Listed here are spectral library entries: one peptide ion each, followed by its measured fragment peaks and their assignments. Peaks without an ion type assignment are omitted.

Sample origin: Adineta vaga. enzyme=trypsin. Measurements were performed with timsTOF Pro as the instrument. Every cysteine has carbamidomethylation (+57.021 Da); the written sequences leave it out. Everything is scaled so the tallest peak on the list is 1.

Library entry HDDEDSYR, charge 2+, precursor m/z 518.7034
253.0926 0.07 "b2"
321.1576 0.04 "y2-NH3"
338.1841 0.02 "y2"
350.1068 0.03 "b3-H2O"
360.1044 0.04 "internal-DDE"
368.1191 0.03 "b3"
408.1865 0.02 "y3-NH3"
425.2155 0.20 "y3"
497.1660 0.02 "b4"
522.2378 0.02 "y4-H2O"
523.2181 0.02 "y4-NH3"
540.2411 0.11 "y4"
612.1927 0.12 "b5"
651.2687 0.02 "y5-H2O"
669.2847 0.20 "y5"
681.2161 0.03 "b6-H2O"
699.2238 0.10 "b6"
766.2991 0.04 "y6-H2O"
767.2770 0.03 "y6-NH3"
784.3103 0.44 "y6"
881.3347 0.05 "y7-H2O"
882.3234 0.05 "y7-NH3"
899.3389 0.89 "y7"
1036.3998 1.00 "parent"
Assignment confidence: confident